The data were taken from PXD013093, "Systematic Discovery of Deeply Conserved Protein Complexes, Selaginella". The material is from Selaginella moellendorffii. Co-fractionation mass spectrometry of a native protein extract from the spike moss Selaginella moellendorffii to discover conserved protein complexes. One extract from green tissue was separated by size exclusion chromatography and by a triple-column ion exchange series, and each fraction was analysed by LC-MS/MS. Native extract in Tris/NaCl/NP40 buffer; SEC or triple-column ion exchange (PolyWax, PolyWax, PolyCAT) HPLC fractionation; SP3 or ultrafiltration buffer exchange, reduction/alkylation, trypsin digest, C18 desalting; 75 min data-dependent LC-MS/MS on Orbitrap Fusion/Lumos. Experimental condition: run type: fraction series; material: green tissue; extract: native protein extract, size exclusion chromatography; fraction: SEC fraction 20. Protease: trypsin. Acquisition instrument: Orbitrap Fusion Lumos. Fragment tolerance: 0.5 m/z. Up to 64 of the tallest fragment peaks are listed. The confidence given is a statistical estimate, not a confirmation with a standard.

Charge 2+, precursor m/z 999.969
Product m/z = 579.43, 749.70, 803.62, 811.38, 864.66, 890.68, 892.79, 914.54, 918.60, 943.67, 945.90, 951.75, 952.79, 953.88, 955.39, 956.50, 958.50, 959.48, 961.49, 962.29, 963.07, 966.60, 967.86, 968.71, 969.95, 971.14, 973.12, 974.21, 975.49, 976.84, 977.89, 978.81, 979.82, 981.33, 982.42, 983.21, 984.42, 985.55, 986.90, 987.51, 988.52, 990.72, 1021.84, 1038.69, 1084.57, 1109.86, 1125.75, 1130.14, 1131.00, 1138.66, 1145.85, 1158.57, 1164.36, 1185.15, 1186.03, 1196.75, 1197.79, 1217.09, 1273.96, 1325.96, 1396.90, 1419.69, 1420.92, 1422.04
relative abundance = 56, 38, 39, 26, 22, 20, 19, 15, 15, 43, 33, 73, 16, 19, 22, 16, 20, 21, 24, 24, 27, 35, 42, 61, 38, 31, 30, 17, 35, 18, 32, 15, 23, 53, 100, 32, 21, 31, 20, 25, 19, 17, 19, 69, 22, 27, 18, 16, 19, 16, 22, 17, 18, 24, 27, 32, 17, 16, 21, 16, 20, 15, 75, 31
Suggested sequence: AFEALAAESASSDGITTDSR
Assignment confidence: strong
Bonds covered: 9 of 19 | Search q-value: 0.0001 | Stretches of unproven order: A1-A6, G14-I15, T16-R20
Labelled peaks: 579.43: y5+, 749.70: y7+, 803.62: b8+, 864.66: y8+, 890.68: b9+, 943.67: b10-H2O+, 951.75: y9+, 952.79: y9+ 13C, 961.49: b10+, 1038.69: y10+, 1109.86: y11+, 1196.75: y12+, 1197.79: y12+ 13C, 1325.96: y13+, 1396.90: y14+, 1420.92: b15+, 1422.04: b15+ 13C